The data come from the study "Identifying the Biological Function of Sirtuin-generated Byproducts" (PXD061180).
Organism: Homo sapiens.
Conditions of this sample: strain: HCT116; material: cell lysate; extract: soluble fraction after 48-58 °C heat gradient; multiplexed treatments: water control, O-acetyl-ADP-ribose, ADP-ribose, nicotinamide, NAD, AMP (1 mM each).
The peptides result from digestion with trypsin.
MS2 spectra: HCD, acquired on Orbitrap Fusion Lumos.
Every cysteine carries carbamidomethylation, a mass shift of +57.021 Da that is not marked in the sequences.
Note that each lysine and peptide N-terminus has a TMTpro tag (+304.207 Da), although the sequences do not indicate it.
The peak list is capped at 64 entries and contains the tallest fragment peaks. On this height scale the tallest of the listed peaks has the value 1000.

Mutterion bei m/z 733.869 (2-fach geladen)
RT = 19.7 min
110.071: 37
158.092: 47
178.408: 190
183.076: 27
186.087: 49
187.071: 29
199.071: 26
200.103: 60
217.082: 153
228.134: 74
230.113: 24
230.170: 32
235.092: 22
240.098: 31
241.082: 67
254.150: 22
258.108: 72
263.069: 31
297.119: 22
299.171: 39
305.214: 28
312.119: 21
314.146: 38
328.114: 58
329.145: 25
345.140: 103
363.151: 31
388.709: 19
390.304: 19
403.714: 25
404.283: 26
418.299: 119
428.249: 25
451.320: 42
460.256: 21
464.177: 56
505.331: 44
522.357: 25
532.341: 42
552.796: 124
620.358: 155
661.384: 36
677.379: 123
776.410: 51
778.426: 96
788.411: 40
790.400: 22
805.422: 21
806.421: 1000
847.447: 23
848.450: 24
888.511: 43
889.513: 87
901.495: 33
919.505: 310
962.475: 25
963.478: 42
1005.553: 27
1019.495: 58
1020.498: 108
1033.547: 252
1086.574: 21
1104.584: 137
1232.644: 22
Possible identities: {"LSDGEINAQES": "99%"}
Molecular formula: C54[13C]7H100N14[15N]2O25 | Explained intensity: 69% | Bond coverage: 9 of 10 | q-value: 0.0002 | Protein: Glutamine and serine-rich protein 1 (QSER1, Q2KHR3) | Position in protein: 585-595 | Organism: Homo sapiens | Precursor neutral mass: 1465.723 Da | Cleavage: one end was not made by the enzyme | Stretches of unproven order: E10-S11
Interpreted peaks: y2 (235.092); y3 (363.151); b1 (418.299); b2 (505.331); b3 (620.358); b4 (677.379); b5 (806.421); b6 (919.505); b7 (1033.547); b8 (1104.584); b9 (1232.644); y2-H2O (217.082); y3-H2O (345.140); b5-H2O (788.411); b6-H2O (901.495); b8-H2O (1086.574); a1 (390.304); a5 (778.426); a7 (1005.553); internal NA-CO (158.092); internal NA (186.087); internal GE (187.071); internal AQ (200.103); internal IN (228.134); internal QE-CO (230.113); internal QE-H2O (240.098); internal QE (258.108); internal INA (299.171); internal NAQ (314.146); internal AQE (329.145); intact tag (305.214)